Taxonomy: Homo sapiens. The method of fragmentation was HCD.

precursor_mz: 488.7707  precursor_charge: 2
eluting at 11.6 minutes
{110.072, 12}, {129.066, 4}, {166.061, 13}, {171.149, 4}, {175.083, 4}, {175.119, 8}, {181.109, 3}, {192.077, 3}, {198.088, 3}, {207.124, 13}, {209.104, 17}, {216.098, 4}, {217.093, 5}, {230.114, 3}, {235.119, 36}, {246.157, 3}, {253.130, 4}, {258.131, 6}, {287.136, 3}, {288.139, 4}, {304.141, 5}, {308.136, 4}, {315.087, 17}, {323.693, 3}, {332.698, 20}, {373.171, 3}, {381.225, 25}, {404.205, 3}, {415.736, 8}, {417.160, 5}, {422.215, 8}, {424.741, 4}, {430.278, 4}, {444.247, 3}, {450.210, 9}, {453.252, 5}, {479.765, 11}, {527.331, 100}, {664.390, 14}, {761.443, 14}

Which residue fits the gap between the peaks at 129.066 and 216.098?
They sit 87.032 apart, and that matches serine (S) (residue mass 87.032).

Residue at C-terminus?
R (arginine).

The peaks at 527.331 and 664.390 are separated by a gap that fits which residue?
Peak-to-peak difference 137.059; matches histidine (H), residue mass 137.059.

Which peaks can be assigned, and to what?
| m/z | ion |
|---|---|
| 527.331 | y5 |
| 235.119 | int. PH |
| 381.225 | y7²⁺ |
| 332.698 | y6²⁺ |
| 761.443 | y7 |
| 664.390 | y6 |
| 207.124 | int. PH-CO |
| 110.072 | imm. H |
| 479.765 | parent-H2O²⁺ |
| 450.210 | b5 |
| 415.736 | y8-H2O²⁺ |
| 175.119 | y1 |
| 422.215 | a5 |
| 453.252 | y9²⁺ |
| 129.066 | b2 |
| 424.741 | y8²⁺ |
| 216.098 | b3 |
| 430.278 | y4 |
| 198.088 | b3-H2O |
| 444.247 | y9-H2O²⁺ |
| 246.157 | y2 |

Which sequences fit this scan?
1) AGSPHPAIAR (99%)